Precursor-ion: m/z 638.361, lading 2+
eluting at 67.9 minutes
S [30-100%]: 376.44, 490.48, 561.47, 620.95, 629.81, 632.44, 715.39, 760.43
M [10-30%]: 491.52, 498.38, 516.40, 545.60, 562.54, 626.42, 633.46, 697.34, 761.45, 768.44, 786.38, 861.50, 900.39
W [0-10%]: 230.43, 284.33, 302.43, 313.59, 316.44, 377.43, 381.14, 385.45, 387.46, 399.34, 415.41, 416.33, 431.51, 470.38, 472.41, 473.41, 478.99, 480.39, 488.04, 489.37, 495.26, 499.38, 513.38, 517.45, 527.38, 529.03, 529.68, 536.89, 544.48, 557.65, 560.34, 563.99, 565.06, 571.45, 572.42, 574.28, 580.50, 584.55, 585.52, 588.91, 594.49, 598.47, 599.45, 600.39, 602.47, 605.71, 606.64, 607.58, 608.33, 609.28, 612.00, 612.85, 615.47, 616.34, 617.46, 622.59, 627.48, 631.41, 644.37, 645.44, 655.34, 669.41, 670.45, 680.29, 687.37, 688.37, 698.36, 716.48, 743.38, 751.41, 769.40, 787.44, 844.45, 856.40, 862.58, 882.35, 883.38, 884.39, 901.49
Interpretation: VSDLTQAANK(+229.16)
Confidence: very high, 99%
Cleavages seen: 7 of 9
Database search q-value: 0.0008
From protein: Desmin (Des, P31001)
Location: 299-308
Protein's organism: Mus musculus
Stretches of unproven order: V1-S2, D3-L4
Labelled peaks: 376.44 y1 | 377.43 y1 isotope | 490.48 y2 | 491.52 y2 isotope | 498.38 b5-H2O | 499.38 b5-H2O isotope | 516.40 b5 | 517.45 b5 isotope | 545.60 y8^2+ | 561.47 y3 | 562.54 y3 isotope | 616.34 a6 | 626.42 b6-H2O | 629.81 parent-H2O^2+ | 632.44 y4 | 633.46 y4 isotope | 644.37 b6 | 645.44 b6 isotope | 697.34 b7-H2O | 715.39 b7 | 716.48 b7 isotope | 760.43 y5 | 761.45 y5 isotope | 768.44 b8-H2O | 786.38 b8 | 787.44 b8 isotope | 861.50 y6 | 862.58 y6 isotope | 883.38 b9-NH3 | 884.39 b9-NH3 isotope | 900.39 b9 | 901.49 b9 isotope

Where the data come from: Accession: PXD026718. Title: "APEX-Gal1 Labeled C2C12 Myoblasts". Sample from Mus musculus. The study looks for cell-surface interaction partners of the glycan binding protein galectin-1 in mouse myoblasts, since these interactions influence myogenic differentiation. A proximity labeling (APEX) galectin-1 construct biotinylated nearby proteins, which were enriched on streptavidin and quantified by TMT-multiplexed LC-MS/MS. Experimental condition: strain: C2C12; material: myoblast cells; treatment: APEX-galectin-1 proximity labeling; extract: streptavidin enrichment of biotinylated proteins. The peptides come from proteins digested with trypsin. For these measurements the instrument was Orbitrap Fusion and fragmentation was done by CID. Fragment masses are of low resolution, good to about 0.5 m/z.